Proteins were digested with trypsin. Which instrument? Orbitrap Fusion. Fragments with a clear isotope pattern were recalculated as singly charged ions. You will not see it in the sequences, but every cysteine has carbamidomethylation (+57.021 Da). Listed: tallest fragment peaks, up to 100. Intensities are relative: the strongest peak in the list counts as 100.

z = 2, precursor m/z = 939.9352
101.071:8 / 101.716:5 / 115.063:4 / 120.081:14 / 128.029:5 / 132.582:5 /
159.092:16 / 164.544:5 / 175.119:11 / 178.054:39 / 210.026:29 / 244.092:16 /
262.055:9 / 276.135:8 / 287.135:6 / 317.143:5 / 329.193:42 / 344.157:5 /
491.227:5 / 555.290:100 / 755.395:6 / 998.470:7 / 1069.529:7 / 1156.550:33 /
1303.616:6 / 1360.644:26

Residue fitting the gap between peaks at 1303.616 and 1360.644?
Spacing 57.028 -> glycine (G), residue mass 57.021.

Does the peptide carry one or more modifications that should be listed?
No, there is none to report.

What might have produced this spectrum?
1. AGDAGFGFSANETVPEPGR (confidence 0.99)

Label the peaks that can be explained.
175.12 [y1+], 329.19 [y3+], 555.29 [y5+], 755.40 [y7+], 998.47 [y9+], 1069.53 [y10+], 1156.55 [y11+], 1303.62 [y12+], 1360.64 [y13+], 244.09 [b3+], 491.23 [y9-NH3++], 101.07 [a2+], 276.14 [int AGF], 120.08 [imm. F]

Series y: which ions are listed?
y1, y3, y5, y7, y9, y10, y11, y12 and y13.

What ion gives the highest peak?
The signal at m/z 555.290 is annotated y5+: the last 5 residues (PEPGR), charge 1+.